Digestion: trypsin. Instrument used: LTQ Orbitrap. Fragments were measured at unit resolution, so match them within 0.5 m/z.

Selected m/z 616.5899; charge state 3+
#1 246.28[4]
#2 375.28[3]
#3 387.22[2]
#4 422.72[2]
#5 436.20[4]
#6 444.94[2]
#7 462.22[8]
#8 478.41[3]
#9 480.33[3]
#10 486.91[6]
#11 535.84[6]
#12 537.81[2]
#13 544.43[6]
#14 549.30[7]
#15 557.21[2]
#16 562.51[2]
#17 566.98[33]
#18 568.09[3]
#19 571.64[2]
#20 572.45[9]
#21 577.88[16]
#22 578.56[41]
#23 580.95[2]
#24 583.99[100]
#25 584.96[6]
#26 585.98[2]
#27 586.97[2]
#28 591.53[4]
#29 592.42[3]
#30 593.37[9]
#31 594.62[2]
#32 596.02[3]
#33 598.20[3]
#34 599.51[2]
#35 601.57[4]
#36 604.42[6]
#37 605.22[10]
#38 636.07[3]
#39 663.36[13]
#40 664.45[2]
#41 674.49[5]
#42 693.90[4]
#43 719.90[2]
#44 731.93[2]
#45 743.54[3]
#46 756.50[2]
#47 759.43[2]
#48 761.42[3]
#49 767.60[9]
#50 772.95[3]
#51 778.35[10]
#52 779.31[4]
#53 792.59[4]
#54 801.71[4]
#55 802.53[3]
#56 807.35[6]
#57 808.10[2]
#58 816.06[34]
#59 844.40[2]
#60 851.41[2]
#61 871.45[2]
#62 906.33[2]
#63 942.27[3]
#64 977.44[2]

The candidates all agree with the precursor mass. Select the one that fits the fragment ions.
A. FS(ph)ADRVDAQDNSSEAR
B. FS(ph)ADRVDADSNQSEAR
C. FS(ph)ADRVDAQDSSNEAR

Select A (FS(ph)ADRVDAQDNSSEAR). b and y ions matched: 20 for A, 16 for B and 17 for C.

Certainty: confident, 99%
Fragment matches: {"583.99": "p-H3PO4+++", "663.36": "y(6)", "778.35": "y(7)", "593.37": "b(10)++", "767.60": "y(14)++", "462.22": "y(4)", "549.30": "y(5)", "486.91": "b(9)-H3PO4++", "544.43": "b(10)-H3PO4++", "535.84": "b(9)++", "674.49": "y(12)++", "601.57": "b(11)-H3PO4++", "779.31": "y(7) M+1", "693.90": "b(12)++", "246.28": "y(2)", "942.27": "b(8)", "375.28": "y(3)", "664.45": "y(6) M+1", "906.33": "y(8)", "422.72": "b(8)-H3PO4++", "977.44": "y(9)", "844.40": "b(8)-H3PO4"}